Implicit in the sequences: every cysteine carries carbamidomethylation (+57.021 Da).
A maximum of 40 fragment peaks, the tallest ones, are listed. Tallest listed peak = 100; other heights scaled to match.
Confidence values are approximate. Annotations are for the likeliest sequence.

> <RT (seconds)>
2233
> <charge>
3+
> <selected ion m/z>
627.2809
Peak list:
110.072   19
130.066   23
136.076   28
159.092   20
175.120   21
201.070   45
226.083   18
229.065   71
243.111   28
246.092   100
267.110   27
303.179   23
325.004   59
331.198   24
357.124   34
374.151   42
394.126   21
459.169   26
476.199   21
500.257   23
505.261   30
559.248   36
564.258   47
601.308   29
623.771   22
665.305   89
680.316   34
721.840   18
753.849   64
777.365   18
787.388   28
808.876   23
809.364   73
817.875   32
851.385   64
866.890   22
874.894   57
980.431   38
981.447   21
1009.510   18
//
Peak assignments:
  110.07 imm(H)
  159.09 imm(W)
  175.12 y1
  229.07 b2-NH3
  243.11 int. NQ
  246.09 b2
  267.11 int. EH
  303.18 y2
  357.12 b3-NH3
  374.15 b3
  500.26 y4-CH4SO
  559.25 y8²⁺
  564.26 y4
  601.31 y5-CH4SO
  623.77 y9²⁺
  665.31 y5
  680.32 y10²⁺
  753.85 y11²⁺
  787.39 y6-CH4SO
  808.88 y12-H2O²⁺
  809.36 y12-NH3²⁺
  817.88 y12²⁺
  851.39 y6
  874.89 y13²⁺
  980.43 y7
Best candidate: MNQFLEHEWTNM[+15.9949]QR (prob. 99%)
Mods: oxidation on M12 | Error: +3.6 ppm | Explained intensity: 73% | Bonds covered: 12 of 13 | Source protein: Disabled homolog 2-interacting protein (DAB2IP, Q5VWQ8) | Protein positions: 577-590 | Species: Homo sapiens | Observed mass: 1878.821 Da | Residues the ladder does not order: N11-M12

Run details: The sample material stems from Homo sapiens. Spectra were acquired by HCD fragmentation.